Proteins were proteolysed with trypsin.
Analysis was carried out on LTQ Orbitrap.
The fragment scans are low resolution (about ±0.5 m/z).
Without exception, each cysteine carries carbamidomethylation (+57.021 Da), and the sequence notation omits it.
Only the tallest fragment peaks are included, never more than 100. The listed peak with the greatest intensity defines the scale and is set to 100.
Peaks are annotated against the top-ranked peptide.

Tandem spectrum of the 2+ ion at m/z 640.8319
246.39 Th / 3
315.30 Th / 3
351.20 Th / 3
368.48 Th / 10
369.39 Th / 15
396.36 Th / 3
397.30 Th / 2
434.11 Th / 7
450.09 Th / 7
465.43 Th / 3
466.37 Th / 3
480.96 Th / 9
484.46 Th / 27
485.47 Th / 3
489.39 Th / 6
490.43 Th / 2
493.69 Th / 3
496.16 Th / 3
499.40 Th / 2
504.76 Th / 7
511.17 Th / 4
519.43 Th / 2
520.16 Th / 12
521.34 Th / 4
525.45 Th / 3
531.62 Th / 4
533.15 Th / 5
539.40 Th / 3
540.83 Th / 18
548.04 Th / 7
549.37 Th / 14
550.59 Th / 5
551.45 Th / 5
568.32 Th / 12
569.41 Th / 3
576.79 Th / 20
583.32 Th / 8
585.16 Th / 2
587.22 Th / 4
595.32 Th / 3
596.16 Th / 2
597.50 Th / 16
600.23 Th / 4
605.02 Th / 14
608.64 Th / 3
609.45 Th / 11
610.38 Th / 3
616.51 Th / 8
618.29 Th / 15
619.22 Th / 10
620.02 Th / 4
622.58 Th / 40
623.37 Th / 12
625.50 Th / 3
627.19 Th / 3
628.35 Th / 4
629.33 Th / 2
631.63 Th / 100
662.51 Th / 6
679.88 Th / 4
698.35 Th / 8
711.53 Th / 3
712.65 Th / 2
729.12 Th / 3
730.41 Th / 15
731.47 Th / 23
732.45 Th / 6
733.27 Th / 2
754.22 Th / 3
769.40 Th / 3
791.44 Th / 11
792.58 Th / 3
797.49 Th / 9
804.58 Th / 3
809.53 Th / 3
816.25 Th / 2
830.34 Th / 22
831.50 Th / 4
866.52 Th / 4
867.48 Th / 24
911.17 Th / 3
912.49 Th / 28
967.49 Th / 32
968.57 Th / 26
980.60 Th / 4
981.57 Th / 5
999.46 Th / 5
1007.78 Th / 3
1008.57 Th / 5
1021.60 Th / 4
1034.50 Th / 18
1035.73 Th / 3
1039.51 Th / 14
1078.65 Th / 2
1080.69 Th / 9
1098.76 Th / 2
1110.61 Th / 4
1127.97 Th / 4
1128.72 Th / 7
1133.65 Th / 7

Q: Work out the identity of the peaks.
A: y(3)-18 = 351.20; y(3) = 369.39; b(5)-18 = 396.36; y(10)^2 = 576.79; y(5) = 583.32; precursor-18^2 = 631.63; b(7) = 698.35; y(6) = 730.41; b(8) = 797.49; y(7) = 867.48; b(9) = 912.49; b(10)-18 = 981.57; b(10) = 999.46; y(9)-18 = 1021.60; y(9) = 1039.51; b(11)-18 = 1110.61; b(11) = 1128.72

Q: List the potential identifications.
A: AGIATHFVDSEK[+6.0201]
Assignment confidence: 0.99
Not ruled out: nothing close

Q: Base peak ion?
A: The identity of the m/z 631.63 peak is precursor-18^2: the whole peptide after loss of water.

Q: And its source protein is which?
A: 3-hydroxyisobutyryl-CoA hydrolase, mitochondrial (Hibch, Q8QZS1), residues 209 to 220.

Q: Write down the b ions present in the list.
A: b7, b8, b9, b10 and b11.

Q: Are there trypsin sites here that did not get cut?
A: None were missed.